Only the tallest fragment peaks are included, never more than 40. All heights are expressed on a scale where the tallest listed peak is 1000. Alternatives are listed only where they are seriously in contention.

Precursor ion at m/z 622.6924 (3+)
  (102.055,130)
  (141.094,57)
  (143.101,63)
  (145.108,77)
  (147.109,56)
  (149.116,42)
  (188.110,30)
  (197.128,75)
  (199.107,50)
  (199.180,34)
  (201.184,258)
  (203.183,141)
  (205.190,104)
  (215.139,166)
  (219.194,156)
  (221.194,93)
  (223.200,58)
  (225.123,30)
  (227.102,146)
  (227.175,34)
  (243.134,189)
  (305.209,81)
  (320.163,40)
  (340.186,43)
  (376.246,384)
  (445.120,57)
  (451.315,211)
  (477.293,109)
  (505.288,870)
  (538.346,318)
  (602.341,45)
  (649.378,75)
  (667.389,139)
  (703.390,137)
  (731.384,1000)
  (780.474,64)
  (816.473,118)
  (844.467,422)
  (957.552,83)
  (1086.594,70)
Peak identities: 102.055 [immonium E], 199.107 [internal EP-28], 199.180 [internal IL-28], 215.139 [internal EI-28], 225.123 [internal EI-18], 227.102 [internal EP], 227.175 [internal IL], 243.134 [internal EI], 305.209 [tag ion], 340.186 [internal PEI], 376.246 [b1], 451.315 [y1], 477.293 [a2], 505.288 [b2], 538.346 [y2], 602.341 [b3], 649.378 [y3-18], 667.389 [y3], 703.390 [a4], 731.384 [b4], 780.474 [y4], 816.473 [a5], 844.467 [b5], 957.552 [b6], 1086.594 [b7]
Candidate peptides:
#1 [iTRAQ8plex]-AEPEILELESK[iTRAQ8plex]	almost certain, 99%
Mods: an iTRAQ 8-plex tag on the N-terminus and an iTRAQ 8-plex tag on K11
Elemental formula: C69[13C]14H140N18[15N]2O27
Precursor error: -2.9 ppm
Share of listed intensity explained: 79%
Bond coverage: 10 of 10
Protein: A-kinase anchor protein 12 (Akap12, Q5QD51)
Residues: 1492-1502
Measured neutral mass: 1865.055 Da
Residues whose order the peaks leave open: none

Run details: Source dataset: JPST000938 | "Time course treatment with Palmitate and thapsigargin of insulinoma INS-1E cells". The sample was taken from Rattus rattus. Experimental condition: material: INS-1E insulinoma cells; strain: INS-1E. Proteolysis: trypsin. Note that the data were acquired on LTQ Orbitrap Velos with HCD fragmentation.